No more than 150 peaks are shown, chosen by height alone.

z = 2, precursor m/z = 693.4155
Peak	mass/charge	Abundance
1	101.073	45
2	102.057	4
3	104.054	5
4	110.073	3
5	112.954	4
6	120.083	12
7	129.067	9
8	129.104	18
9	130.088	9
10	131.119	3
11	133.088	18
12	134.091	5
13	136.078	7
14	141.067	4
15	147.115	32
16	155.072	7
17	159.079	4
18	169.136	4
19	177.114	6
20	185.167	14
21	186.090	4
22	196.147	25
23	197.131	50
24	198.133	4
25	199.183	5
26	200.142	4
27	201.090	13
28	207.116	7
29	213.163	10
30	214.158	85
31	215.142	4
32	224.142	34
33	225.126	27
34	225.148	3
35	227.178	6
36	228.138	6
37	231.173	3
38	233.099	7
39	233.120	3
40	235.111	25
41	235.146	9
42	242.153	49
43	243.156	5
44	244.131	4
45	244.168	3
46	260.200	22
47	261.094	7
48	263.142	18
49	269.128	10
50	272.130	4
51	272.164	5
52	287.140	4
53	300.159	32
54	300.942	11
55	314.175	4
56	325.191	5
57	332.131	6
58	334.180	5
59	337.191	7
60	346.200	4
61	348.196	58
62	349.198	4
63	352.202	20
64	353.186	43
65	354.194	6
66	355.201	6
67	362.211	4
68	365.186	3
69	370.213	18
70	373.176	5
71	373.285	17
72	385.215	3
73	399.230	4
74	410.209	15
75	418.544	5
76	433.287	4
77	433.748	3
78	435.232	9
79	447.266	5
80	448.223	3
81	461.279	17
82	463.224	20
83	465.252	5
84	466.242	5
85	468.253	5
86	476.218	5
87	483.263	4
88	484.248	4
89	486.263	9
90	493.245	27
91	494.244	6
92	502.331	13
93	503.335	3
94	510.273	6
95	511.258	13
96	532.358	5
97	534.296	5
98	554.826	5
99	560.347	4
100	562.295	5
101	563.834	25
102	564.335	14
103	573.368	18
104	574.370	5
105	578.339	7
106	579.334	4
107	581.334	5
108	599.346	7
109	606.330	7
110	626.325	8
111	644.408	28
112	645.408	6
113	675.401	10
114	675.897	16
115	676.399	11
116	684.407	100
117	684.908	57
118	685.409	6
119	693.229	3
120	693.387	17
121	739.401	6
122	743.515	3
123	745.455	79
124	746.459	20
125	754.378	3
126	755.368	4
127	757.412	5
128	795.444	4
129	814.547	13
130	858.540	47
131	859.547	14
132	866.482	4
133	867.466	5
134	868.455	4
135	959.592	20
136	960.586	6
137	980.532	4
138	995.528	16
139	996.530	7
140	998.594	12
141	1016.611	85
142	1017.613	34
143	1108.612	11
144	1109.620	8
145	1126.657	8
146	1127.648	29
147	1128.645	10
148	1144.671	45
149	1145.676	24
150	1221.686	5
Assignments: 147.12 (y_1 +K), 260.20 (y_2 +L), 373.29 (y_3 +L), 502.33 (y_4 +E), 573.37 (y_5 +A), 644.41 (y_6 +A), 745.46 (y_7 +T), 858.54 (y_8 +I), 959.59 (y_9 +T), 1016.61 (y_10 +G), 1144.67 (y_11 +Q), 242.15 (b_2 +QL), 370.21 (b_3 +Q), 129.10 (y_1-H2O), 130.09 (y_1-NH3), 998.59 (y_10-H2O), 1126.66 (y_11-H2O), 1127.65 (y_11-NH3), 563.83 (y_11-H2O++), 224.14 (b_2-H2O), 225.13 (b_2-NH3), 352.20 (b_3-H2O), 353.19 (b_3-NH3), 410.21 (b_4-NH3), 510.27 (b_5-H2O), 511.26 (b_5-NH3), 795.44 (b_8-H2O), 866.48 (b_9-H2O), 867.47 (b_9-NH3), 995.53 (b_10-H2O), 1108.61 (b_11-H2O), 101.07 (a_1), 214.16 (a_2), 684.41 (p-H2O++), 141.07 (internal-GT-H2O), 159.08 (internal-GT), 186.09 (internal-QG), 197.13 (internal-TI-H2O), 199.18 (internal-LL-CO), 201.09 (internal-AE), 215.14 (internal-TI), 227.18 (internal-LL), 244.13 (internal-TAA), 269.13 (internal-QGT-H2O), 272.13 (internal-AAE), 272.16 (internal-GTI), 287.14 (internal-QGT), 314.18 (internal-AEL), 373.18 (internal-TAAE), 385.22 (internal-AAEL), 102.06 (imm. E), 198.13 (internal-TI-H2O iso1), 225.15 (b_2-H2O iso1), 243.16 (b_2 iso1), 503.34 (y_4 iso1), 564.34 (y_11-H2O++ iso1), 574.37 (y_5 iso1), 645.41 (y_6 iso1), 684.91 (p-H2O++ iso1), 685.41 (p-H2O++ iso2), 746.46 (y_7 iso1), 859.55 (y_8 iso1), 996.53 (b_10-H2O iso1), 1017.61 (y_10 iso1), 1109.62 (b_11-H2O iso1), 1128.65 (y_11-NH3 iso1), 1145.68 (y_11 iso1)
Interpretation: QLQGTITAAELLK (0.99)
Modified residues: none | Formula: C61H108N16O20 | Calculated monoisotopic mass: 1384.7926 Da | Precursor error: +17.2 ppm | Matched intensity: 66% | Bonds covered: 11 of 12 | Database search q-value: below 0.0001 | Taxon: Leuconostoc gelidum | Observed mass: 1384.816 Da

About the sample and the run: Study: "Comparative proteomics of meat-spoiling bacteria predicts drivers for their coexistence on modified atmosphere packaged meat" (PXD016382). Digestion was done with trypsin. Fragmentation by HCD; spectra measured on Q Exactive HF-X.